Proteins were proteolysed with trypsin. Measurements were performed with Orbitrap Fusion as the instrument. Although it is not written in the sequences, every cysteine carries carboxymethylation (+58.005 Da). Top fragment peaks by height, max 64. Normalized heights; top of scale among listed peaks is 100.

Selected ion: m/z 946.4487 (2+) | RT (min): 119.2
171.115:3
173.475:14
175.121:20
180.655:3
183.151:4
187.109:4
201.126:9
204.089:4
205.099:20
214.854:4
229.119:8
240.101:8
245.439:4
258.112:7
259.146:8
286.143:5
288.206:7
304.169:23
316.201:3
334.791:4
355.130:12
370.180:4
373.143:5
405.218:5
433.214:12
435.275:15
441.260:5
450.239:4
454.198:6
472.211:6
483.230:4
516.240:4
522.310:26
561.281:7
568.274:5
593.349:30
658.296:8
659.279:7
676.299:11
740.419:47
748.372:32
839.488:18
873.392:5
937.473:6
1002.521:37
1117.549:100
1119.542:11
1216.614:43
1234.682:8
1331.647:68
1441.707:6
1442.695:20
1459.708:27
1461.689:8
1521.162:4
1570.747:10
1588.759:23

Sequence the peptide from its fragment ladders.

The precursor appears at m/z 946.4487 with charge 2+; its neutral mass is 1890.883 Da.

We read the y series from the C-terminus, starting from water plus a proton (19.018):
y1 175.121: +156.103 = R
y2 288.206: +113.085 = L/I
y3 435.275: +147.069 = F
y4 522.310: +87.035 = S
y5 593.349: +71.039 = A
y6 740.419: +147.070 = F
y7 839.488: +99.069 = V
y8 1002.521: +163.033 = M(+31.99)
y9 1117.549: +115.028 = D
y10 1216.614: +99.065 = V
y11 1331.647: +115.033 = D
y12 1459.708: +128.061 = Q
y13 1588.759: +129.051 = E
From the last y ion up to MH+: 303.13 = possibly M(+15.99) + R

b ladder from the N-terminus, baseline proton = 1.007:
b2 205.099: +204.092 = possibly F + G
b3 304.169: +99.070 = V
b4 433.214: +129.045 = E
b6 676.299: +243.085 = possibly D + Q, or E + N, or G + W

From these steps alone: [204.092 Da]VEQDVDM[Dioxidation]VFASFLR. Leu and Ile weigh the same, so both are written L.

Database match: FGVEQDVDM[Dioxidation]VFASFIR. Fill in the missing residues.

204.092 = FG (calculated 204.090)
The whole peptide comes to 1890.882 Da, against 1890.883 measured.

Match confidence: strong
What each peak is: 175.121 [y1]; 201.126 [int. VE-CO]; 205.099 [b2]; 229.119 [int. VE]; 240.101 [int. EQ-H2O]; 258.112 [int. EQ]; 286.143 [int. GVE]; 288.206 [y2]; 304.169 [b3]; 355.130 [int. EQD-H2O]; 373.143 [int. EQD]; 405.218 [a4]; 433.214 [b4]; 435.275 [y3]; 472.211 [int. VEQD]; 522.310 [y4]; 593.349 [y5]; 658.296 [b6-H2O]; 659.279 [b6-NH3]; 676.299 [b6]; 740.419 [y6]; 839.488 [y7]; 1002.521 [y8]; 1117.549 [y9]; 1216.614 [y10]; 1331.647 [y11]; 1441.707 [y12-H2O]; 1459.708 [y12]; 1570.747 [y13-H2O]; 1588.759 [y13]